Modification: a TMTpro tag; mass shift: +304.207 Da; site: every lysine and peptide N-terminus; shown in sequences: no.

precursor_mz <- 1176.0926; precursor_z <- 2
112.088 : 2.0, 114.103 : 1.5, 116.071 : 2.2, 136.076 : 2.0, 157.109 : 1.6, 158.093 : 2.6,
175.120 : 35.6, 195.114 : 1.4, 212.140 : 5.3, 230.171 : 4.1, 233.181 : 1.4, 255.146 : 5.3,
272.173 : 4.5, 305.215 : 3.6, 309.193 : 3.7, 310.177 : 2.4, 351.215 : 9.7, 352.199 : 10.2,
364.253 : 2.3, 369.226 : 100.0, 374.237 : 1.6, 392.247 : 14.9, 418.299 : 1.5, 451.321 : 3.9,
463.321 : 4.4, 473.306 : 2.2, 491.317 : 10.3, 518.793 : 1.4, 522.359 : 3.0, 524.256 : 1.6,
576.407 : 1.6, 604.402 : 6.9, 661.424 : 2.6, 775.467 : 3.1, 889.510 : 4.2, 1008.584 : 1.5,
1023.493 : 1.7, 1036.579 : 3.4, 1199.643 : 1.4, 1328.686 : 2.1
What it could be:
1. SVLGNNFYEYYVNDPPR (0.99)
PTMs: only the fixed ones | Molecular formula: C102[13C]7H156N24[15N]2O32 | Theoretical neutral mass: 2350.1555 Da | Cleavages seen: 12 of 16 | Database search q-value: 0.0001 | Protein: GTP cyclohydrolase 1 feedback regulatory protein (Gchfr, P99025) | Position in protein: 38-54
Labelled peaks: {"112.088": "R-NH3 immonium", "136.076": "Y immonium", "157.109": "y1-H2O", "158.093": "y1-NH3", "175.120": "y1", "195.114": "int(PP)", "255.146": "y2-NH3", "272.173": "y2", "305.215": "whole tag", "351.215": "y3-H2O", "352.199": "y3-NH3", "364.253": "a1", "369.226": "y3", "392.247": "b1", "463.321": "a2", "473.306": "b2-H2O", "491.317": "b2", "576.407": "a3", "604.402": "b3", "661.424": "b4", "775.467": "b5", "889.510": "b6", "1008.584": "a7", "1023.493": "y8", "1036.579": "b7", "1199.643": "b8", "1328.686": "b9"}

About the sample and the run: The sample material stems from Mus musculus. Sample details: run type: fraction series; material: liver; fraction: 48. Protease for the digest: trypsin. Instrument: Orbitrap Exploris 480; fragmentation: HCD.